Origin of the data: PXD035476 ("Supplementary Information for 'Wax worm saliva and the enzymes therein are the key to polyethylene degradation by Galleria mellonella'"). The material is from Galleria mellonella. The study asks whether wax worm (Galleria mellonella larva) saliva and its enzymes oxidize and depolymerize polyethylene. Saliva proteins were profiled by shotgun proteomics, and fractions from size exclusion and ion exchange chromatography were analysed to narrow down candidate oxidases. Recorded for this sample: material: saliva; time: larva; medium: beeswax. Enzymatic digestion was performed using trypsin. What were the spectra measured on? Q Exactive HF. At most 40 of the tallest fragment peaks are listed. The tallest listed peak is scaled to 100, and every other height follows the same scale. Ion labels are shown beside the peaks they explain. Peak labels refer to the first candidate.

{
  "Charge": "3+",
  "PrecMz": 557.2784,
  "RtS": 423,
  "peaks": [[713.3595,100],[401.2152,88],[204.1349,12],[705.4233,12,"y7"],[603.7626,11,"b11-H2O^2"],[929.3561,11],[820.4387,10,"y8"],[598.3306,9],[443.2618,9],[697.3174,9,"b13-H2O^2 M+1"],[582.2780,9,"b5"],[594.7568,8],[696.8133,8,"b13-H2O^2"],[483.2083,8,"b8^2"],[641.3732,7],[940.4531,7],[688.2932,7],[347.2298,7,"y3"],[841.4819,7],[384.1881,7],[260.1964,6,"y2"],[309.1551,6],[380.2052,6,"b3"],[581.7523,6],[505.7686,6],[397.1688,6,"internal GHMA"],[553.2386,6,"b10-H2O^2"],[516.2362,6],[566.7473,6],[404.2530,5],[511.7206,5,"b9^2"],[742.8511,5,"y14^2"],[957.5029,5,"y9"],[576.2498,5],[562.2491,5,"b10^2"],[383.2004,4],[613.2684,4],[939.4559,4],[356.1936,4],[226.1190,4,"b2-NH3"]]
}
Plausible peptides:
#1 K(+57.02)GHMAMHDGTTVSLK, probability 0.40
#2 (+57.02)-KGHMAMHDGTTVSLK, probability 0.20
#3 KGH(+57.02)MAMHDGTTVSLK, probability 0.10
Precursor neutral mass: 1668.813 Da